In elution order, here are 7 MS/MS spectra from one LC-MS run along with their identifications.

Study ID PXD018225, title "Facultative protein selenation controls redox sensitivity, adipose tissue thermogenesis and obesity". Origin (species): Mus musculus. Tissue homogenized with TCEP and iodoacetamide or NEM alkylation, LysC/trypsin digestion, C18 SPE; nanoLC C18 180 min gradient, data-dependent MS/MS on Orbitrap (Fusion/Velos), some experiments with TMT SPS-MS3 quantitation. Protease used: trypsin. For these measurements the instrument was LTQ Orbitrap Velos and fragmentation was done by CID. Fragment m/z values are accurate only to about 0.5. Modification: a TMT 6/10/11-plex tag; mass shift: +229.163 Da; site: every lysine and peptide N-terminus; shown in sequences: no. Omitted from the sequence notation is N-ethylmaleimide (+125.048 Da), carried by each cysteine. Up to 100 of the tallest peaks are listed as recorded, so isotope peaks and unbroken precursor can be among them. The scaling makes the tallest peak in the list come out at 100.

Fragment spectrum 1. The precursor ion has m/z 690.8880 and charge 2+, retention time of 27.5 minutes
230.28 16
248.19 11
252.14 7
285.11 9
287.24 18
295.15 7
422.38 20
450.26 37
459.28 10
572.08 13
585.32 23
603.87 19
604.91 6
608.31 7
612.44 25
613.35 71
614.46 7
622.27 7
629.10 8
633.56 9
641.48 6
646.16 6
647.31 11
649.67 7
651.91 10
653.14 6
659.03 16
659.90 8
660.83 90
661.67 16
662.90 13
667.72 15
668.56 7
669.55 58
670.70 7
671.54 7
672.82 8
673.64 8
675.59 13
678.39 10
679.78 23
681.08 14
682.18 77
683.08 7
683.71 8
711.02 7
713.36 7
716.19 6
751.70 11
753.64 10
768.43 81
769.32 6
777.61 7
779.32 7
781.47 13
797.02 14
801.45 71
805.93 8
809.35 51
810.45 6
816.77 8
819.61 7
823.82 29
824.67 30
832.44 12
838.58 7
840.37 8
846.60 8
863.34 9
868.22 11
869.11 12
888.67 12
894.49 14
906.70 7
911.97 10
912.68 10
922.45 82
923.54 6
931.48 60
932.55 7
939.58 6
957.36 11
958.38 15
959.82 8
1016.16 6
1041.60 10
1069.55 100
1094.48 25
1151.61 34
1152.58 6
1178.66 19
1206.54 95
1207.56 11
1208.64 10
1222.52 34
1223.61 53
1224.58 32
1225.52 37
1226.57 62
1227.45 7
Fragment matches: y(3) +FHR = 459.28, y(6) +PVI = 768.43, y(7) +Y = 931.48, y(8) +Y = 1094.48, b(1) +G = 287.24, b(2) +Y = 450.26, b(3) +Y = 613.35, b(5) +PV = 809.35, b(6) +I = 922.45, b(7) +F = 1069.55, b(8) +H = 1206.54, y(2)-NH3 = 295.15, a(3) = 585.32, a(6) = 894.49, a(7) = 1041.60, a(8) = 1178.66, p-H2O²⁺ = 682.18, b(3) 13C = 614.46, y(6) 13C = 769.32, b(5) 13C = 810.45, b(6) 13C = 923.54, y(7) 13C = 932.55, b(8) 13C = 1207.56
Likeliest peptide: GYYPVIFHR
Reliability: 99%
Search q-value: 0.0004
Order not fixed by the main ion series: P4-V5

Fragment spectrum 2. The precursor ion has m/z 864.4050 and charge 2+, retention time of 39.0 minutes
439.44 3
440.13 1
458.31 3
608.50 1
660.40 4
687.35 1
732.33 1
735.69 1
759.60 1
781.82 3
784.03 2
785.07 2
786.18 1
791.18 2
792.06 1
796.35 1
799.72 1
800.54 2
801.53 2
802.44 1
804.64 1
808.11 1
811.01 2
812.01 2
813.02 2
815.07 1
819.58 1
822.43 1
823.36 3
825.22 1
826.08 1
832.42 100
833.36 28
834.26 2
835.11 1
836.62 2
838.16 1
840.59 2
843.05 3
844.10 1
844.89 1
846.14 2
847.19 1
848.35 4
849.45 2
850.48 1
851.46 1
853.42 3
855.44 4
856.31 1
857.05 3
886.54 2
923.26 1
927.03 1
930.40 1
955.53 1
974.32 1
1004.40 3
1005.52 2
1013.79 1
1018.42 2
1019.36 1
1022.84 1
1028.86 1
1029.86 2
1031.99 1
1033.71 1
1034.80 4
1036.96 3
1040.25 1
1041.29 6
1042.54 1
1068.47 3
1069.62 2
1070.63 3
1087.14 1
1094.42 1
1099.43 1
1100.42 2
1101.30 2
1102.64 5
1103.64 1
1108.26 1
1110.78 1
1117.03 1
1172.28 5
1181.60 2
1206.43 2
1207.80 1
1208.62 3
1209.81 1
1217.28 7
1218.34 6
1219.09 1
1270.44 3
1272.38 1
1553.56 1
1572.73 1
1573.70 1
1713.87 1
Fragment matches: y(8) = 1068.47, y(10) +SD = 1270.44, b(2) +LD = 458.31, b(4) +SD = 660.40, b(7) +M[Oxidation]SF = 1041.29, p-H2O²⁺ = 855.44, y(8) 13C = 1069.62
Likeliest peptide: LDSDM[Oxidation]SFCANVR
Reliability: 90%
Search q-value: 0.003
Order not fixed by the main ion series: L1-D2, S3-D4, M5-F7, C8-R12

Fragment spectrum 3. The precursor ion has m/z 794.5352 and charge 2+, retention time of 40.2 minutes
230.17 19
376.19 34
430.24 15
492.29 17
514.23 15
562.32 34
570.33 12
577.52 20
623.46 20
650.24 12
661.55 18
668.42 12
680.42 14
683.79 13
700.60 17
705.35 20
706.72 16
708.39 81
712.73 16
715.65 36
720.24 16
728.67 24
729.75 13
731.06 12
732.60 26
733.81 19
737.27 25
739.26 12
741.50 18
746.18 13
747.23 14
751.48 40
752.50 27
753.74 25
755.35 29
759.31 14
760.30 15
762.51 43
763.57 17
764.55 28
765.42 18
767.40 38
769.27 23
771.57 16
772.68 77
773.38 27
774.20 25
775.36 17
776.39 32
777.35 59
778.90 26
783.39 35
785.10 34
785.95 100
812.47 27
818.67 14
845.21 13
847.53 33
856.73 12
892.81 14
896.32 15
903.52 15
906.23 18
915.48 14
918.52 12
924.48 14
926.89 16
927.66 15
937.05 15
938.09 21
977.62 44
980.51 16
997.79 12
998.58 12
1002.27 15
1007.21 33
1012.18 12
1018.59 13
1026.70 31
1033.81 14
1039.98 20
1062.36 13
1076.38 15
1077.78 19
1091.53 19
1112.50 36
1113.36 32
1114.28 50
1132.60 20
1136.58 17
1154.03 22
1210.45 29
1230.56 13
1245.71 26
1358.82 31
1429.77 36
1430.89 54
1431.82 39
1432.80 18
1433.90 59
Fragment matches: y(1) +K = 376.19, y(2) +W = 562.32, y(3) +V = 661.55, y(4) +K = 1018.59, y(5) +N = 1132.60, y(6) +L = 1245.71, y(6)²⁺ = 623.46, b(3) +LLN = 570.33, b(5) +KV = 1026.70, p-H2O²⁺ = 785.10
Likeliest peptide: LLNKVWK
Reliability: 90%
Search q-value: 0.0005
Order not fixed by the main ion series: none

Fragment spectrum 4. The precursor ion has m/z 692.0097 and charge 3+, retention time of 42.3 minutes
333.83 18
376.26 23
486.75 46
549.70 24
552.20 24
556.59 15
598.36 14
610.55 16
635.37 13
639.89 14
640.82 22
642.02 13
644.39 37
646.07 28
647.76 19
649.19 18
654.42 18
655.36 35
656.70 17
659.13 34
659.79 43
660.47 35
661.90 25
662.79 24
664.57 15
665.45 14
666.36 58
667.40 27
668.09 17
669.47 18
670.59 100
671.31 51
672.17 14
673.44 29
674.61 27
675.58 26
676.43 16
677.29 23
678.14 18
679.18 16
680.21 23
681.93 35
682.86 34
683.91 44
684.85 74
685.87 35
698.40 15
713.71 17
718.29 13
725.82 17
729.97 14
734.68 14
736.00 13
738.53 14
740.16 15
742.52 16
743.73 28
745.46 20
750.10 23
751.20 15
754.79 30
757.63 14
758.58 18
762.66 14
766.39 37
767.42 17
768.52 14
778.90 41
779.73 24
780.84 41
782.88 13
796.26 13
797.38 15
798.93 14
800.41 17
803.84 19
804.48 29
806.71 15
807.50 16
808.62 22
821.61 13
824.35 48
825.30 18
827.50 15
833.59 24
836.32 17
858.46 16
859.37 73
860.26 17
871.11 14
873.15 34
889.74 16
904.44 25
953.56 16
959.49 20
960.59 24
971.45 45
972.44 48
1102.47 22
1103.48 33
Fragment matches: y(5) = 666.36, y(7) +GT = 824.35, y(8) +F = 971.45, y(9) +M = 1102.47, b(5) = 859.37, b(6) +I = 972.44, b(7) +M = 1103.48, b(9)²⁺ +FG = 654.42, y(5) 13C = 667.40, y(7) 13C = 825.30, b(5) 13C = 860.26
Likeliest peptide: SCTVNIMFGTPQEHR
Reliability: 99%
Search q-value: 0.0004
Order not fixed by the main ion series: S1-N5, P11-R15

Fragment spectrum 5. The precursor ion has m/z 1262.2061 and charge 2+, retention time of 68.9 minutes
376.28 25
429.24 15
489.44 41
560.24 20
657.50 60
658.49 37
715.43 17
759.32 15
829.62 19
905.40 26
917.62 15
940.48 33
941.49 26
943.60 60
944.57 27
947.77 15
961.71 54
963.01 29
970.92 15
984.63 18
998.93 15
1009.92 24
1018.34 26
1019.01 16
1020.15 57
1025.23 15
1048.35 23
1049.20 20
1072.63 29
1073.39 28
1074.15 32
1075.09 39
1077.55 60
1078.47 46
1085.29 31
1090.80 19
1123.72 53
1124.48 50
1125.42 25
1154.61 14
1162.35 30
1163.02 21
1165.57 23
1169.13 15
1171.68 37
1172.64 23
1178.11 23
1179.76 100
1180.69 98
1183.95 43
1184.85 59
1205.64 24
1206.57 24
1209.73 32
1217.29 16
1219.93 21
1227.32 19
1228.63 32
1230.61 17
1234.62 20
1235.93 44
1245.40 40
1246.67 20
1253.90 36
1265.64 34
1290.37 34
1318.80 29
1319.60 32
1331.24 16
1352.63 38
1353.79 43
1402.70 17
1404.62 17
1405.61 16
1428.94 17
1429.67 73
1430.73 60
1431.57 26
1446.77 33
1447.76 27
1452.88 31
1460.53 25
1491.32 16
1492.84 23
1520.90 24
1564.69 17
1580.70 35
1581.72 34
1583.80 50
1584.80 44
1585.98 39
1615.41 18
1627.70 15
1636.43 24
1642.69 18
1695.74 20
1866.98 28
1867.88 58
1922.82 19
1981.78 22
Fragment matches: y(1) +K = 376.28, y(2) +L = 489.44, y(4) +LI = 715.43, y(5) +N = 829.62, y(6) +N = 943.60, y(7) +E = 1072.63, y(8) +V = 1171.68, y(9) +F = 1318.80, y(10) +Q = 1446.77, y(11) +H = 1583.80, y(13) +PW = 1866.98, y(16)²⁺ +GGN = 1048.35, b(2) +QA = 429.24, b(7) = 940.48, b(8) +H = 1077.55, b(9) +Q = 1205.64, b(10) +F = 1352.63, b(12) +VE = 1580.70, b(15)²⁺ +NNL = 961.71, y(8)-NH3 = 1154.61, y(6) 13C = 944.57, b(8) 13C = 1078.47, y(8) 13C = 1172.64, y(10) 13C = 1447.76, b(12) 13C = 1581.72, y(11) 13C = 1584.80
Likeliest peptide: QAGGNPWHQFVENNLILK
Reliability: 99%
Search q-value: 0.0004
Order not fixed by the main ion series: Q1-A2, G3-N5, P6-W7

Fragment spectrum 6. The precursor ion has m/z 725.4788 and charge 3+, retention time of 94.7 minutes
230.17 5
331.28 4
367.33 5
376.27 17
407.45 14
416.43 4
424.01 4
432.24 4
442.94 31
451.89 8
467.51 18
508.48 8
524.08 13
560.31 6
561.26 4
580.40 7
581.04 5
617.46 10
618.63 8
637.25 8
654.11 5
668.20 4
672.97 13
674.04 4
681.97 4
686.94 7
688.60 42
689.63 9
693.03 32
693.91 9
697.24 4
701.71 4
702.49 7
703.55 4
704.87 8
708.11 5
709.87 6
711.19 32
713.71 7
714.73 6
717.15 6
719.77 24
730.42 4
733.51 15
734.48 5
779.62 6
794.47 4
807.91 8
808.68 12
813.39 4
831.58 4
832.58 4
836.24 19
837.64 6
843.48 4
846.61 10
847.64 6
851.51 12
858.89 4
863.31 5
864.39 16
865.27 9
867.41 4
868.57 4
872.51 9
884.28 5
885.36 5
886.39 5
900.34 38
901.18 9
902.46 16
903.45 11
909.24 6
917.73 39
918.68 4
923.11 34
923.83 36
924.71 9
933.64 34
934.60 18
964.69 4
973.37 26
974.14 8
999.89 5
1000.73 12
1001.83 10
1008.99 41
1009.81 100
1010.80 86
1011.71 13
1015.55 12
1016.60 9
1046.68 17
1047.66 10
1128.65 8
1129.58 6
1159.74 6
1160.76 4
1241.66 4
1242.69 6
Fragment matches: y(1) +K = 376.27, y(2) +K = 733.51, y(3) +L = 846.61, y(4) +S = 933.64, y(4)²⁺ = 467.51, y(5) +L = 1046.68, y(5)²⁺ = 524.08, y(6) +L = 1159.74, y(6)²⁺ = 580.40, y(7)²⁺ +L = 637.25, y(10)²⁺ +LTA = 779.62, y(11)²⁺ +G = 807.91, y(12)²⁺ +Q = 872.51, b(1) +T = 331.28, b(2) +T = 432.24, b(3) +Q = 560.31, b(4) +G = 617.46, b(5) +L = 730.42, b(6) +T = 831.58, b(7) +A = 902.46, b(7)²⁺ = 451.89, b(8) +L = 1015.55, b(8)²⁺ = 508.48, b(9) +L = 1128.65, b(10) +L = 1241.66, b(13)²⁺ +SLK = 900.34, b(7)-H2O²⁺ = 442.94, p-H2O³⁺ = 719.77, y(2) 13C = 734.48, y(3) 13C = 847.64, b(7) 13C = 903.45, y(4) 13C = 934.60, b(8) 13C = 1016.60, y(5) 13C = 1047.66, b(9) 13C = 1129.58, y(6) 13C = 1160.76
Likeliest peptide: TTQGLTALLLSLKK
Reliability: 99%
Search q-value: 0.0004
Order not fixed by the main ion series: none

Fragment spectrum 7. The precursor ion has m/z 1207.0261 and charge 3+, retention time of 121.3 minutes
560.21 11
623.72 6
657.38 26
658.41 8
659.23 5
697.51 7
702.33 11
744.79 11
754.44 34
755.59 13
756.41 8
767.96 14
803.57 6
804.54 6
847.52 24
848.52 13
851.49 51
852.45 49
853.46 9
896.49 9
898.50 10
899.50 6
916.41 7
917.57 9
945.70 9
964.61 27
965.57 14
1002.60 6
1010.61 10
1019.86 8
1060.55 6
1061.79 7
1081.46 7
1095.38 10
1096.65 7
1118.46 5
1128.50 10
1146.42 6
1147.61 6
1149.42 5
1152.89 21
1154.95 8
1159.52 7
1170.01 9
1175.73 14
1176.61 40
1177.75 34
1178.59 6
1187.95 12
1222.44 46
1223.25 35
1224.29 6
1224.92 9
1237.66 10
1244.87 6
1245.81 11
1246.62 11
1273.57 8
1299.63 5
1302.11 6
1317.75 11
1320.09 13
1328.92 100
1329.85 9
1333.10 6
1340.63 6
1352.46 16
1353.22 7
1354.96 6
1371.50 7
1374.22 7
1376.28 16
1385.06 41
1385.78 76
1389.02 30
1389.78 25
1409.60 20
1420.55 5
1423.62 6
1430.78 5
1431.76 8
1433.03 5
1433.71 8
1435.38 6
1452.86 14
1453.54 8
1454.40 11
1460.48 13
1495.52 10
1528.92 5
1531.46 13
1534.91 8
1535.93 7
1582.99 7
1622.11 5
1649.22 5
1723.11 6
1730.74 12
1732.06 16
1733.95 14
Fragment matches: y(4) = 657.38, y(5) +P = 754.44, y(6) +P = 851.49, y(7) +L = 964.61, y(9) +PD = 1176.61, y(14)²⁺ = 945.70, y(17)²⁺ +GIE = 1095.38, y(19)²⁺ +AN = 1187.95, y(20)²⁺ +V = 1237.66, y(22)²⁺ +TE = 1352.46, b(5) = 702.33, b(7) +TL = 916.41, b(12) = 1430.78, b(20)²⁺ = 1222.44, b(23)²⁺ +PDL = 1385.06, b(7)-H2O = 898.50, b(9)-H2O = 1128.50, b(11)-NH3 = 1299.63, b(3) or y(3) = 560.21, y(4) 13C = 658.41, y(5) 13C = 755.59, y(9) 13C = 1177.75
Likeliest peptide: MQAAATLTEVANGIESLGVKPDLPPPPSK
Reliability: 99%
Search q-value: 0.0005
Order not fixed by the main ion series: M1-A5, T6-L7, T8-E9, A11-N12, G13-E15, S16-K20, P21-D22, P26-K29